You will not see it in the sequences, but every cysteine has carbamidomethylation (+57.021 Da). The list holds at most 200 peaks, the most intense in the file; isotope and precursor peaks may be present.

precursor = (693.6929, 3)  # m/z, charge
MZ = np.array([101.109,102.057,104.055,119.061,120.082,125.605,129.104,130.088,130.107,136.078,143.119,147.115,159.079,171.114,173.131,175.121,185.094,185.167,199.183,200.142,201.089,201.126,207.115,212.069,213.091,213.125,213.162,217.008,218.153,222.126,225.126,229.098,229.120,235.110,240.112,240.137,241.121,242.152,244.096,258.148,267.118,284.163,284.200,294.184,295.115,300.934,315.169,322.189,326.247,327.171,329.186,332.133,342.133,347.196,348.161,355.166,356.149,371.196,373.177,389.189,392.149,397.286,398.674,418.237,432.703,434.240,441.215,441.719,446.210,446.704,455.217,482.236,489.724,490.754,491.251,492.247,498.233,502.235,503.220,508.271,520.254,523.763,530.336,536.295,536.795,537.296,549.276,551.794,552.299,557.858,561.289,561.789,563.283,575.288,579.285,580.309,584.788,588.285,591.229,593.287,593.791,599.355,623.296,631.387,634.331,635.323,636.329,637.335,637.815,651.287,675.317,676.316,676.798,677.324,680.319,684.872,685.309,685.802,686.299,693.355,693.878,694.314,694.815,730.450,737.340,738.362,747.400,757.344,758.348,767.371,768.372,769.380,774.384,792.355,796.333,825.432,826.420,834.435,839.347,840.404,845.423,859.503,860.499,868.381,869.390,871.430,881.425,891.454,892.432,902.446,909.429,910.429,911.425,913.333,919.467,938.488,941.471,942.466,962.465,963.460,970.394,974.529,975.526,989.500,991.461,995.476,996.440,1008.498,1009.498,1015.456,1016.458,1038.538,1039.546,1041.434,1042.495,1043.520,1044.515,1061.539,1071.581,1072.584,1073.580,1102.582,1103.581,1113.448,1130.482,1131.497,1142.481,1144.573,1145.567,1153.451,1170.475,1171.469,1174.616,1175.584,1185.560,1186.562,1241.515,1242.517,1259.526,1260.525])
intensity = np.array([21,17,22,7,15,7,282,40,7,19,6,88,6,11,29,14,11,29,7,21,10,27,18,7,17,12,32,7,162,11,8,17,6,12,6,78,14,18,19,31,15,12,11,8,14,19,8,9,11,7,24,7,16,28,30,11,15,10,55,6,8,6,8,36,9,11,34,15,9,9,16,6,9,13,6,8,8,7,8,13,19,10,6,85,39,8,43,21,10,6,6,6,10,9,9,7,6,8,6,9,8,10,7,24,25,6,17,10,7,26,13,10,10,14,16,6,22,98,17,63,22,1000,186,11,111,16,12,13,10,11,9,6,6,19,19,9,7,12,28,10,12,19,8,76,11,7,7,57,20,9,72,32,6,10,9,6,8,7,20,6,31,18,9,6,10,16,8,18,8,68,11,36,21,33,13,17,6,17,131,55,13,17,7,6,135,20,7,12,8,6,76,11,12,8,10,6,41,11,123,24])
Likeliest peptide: AYM(ox)DKGNLVPDEVTNGIVK (99%)
Mods: oxidation on M3 | Matched intensity: 22% | Species: Carnobacterium maltaromaticum | Stretches of unproven order: A1-Y2, M3-N7, N15-V18
Matched peaks: imm K = 101.11, imm E = 102.06, imm M = 104.06, y1-H2O = 129.10, y1-NH3 = 130.09, y1-H2O M+1 = 130.11, imm Y = 136.08, y1 = 147.12, a2 = 207.12, b2 = 235.11, b7 2+ = 398.67, b8-H2O 2+ = 446.21, b8-NH3 2+ = 446.70, b8 2+ = 455.22, y5 = 530.34, y10 2+ = 536.30, y10 2+ M+1 = 536.80, y10 2+ M+2 = 537.30, y6 = 631.39, b12 2+ = 675.32, y7 = 730.45, b7 = 796.33, b8-CH4SO = 845.42, y8 = 859.50, y8 M+1 = 860.50, a8 = 881.43, b8 = 909.43, b8 M+1 = 910.43, b8 M+2 = 911.43, y9 = 974.53, y9 M+1 = 975.53, b9-NH3 = 991.46, b9 = 1008.50, b9 M+1 = 1009.50, y10 = 1071.58, y10 M+1 = 1072.58, y10 M+2 = 1073.58
Probable second peptide in the scan: KEDFMGMMAEAK, 2+, precursor 694.32. Ions: y2 = 218.15, b2 = 258.15, y3 = 347.20, b3 = 373.18, y4 = 418.24, y5 = 549.28, b5 = 651.29, y6 = 680.32, y7 = 737.34, y8 = 868.38, b8 = 970.39, y9 = 1015.46, b9 = 1041.43, y10 = 1130.48, b10 = 1170.48, b11 = 1241.52, y11 = 1259.53

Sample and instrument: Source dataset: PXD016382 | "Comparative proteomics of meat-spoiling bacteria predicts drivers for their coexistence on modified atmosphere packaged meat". Sample details: material: bacterial cells; medium: meat simulation medium; time: exponential growth phase. The protein sample was treated with trypsin for digestion. How were the spectra acquired? On Q Exactive HF-X, using HCD.